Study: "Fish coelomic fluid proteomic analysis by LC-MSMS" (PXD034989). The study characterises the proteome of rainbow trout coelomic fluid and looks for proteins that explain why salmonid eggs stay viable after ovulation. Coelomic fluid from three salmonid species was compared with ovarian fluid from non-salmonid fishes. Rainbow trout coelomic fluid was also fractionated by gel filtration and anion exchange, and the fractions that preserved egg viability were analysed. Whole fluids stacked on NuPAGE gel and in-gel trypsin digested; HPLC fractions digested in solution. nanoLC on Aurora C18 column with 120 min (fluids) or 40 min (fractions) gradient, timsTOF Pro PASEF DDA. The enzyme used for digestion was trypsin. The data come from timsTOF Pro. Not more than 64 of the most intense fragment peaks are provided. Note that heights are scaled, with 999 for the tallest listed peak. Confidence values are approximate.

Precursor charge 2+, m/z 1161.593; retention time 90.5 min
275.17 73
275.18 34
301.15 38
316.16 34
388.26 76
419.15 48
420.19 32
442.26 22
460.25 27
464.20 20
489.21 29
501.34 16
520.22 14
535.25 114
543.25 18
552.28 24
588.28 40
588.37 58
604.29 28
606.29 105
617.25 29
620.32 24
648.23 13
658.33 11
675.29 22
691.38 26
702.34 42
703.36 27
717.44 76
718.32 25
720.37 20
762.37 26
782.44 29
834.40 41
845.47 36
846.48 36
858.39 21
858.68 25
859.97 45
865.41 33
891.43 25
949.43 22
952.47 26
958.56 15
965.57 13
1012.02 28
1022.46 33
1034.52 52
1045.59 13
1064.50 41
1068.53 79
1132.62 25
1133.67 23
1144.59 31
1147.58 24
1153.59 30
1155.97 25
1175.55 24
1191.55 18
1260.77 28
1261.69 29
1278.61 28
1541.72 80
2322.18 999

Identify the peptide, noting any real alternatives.
VSNYAALDDIQSSLEQSLIGAK
Assignment confidence: 99%
Could also be: none

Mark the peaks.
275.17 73 y3
275.18 34 none
301.15 38 b3
316.16 34 none
388.26 76 y4
419.15 48 none
420.19 32 int(NYAA)
442.26 22 int(QSLI)
460.25 27 none
464.20 20 none
489.21 29 none
501.34 16 y5
520.22 14 none
535.25 114 b5
543.25 18 none
552.28 24 none
588.28 40 b6-H2O
588.37 58 y6
604.29 28 none
606.29 105 b6
617.25 29 none
620.32 24 none
648.23 13 none
658.33 11 none
675.29 22 none
691.38 26 none
702.34 42 b7-NH3
703.36 27 none
717.44 76 none
718.32 25 none
720.37 20 none
762.37 26 none
782.44 29 none
834.40 41 b8
845.47 36 y8
846.48 36 y8 M+1
858.39 21 none
858.68 25 none
859.97 45 none
865.41 33 none
891.43 25 none
949.43 22 b9
952.47 26 none
958.56 15 y9
965.57 13 none
1012.02 28 none
1022.46 33 none
1034.52 52 none
1045.59 13 y10
1064.50 41 none
1068.53 79 y20^2
1132.62 25 y11
1133.67 23 none
1144.59 31 none
1147.58 24 none
1153.59 30 none
1155.97 25 none
1175.55 24 none
1191.55 18 none
1260.77 28 none
1261.69 29 none
1278.61 28 none
1541.72 80 none
2322.18 999 parent

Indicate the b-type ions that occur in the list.
b3, b5, b6, b8 and b9.